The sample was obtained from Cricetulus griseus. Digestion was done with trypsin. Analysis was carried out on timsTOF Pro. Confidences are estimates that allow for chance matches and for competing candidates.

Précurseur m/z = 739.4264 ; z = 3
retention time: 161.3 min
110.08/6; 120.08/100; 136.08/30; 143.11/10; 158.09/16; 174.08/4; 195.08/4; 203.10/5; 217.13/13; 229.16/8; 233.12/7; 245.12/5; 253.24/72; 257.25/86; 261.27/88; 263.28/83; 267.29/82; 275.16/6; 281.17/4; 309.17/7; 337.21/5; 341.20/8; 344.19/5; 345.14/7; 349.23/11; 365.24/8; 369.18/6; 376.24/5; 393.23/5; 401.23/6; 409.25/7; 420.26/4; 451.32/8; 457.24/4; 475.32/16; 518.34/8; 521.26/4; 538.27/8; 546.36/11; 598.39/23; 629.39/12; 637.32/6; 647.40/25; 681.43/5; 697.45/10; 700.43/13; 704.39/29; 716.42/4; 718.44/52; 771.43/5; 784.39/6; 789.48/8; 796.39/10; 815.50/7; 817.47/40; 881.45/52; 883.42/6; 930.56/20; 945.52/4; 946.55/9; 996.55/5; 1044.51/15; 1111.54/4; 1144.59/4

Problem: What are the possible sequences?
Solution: (tmtpro)-LGNDLLFAAGDQVFK(tmtpro)
Chance of being right: 99%

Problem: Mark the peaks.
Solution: 451.32 y1; 598.39 y2; 697.45 y3; 349.23 y3 2+; 475.32 b2; 704.39 b4; 817.47 b5; 930.56 b6; 120.08 imm. F
Likely interfering peptide: (tmtpro)-AVATAVEQVYPFVFESR, charge 3, m/z 739.73; its peaks: 546.36 b3; 718.44 b5; 881.45 y7; 946.55 b7; 1044.51 y8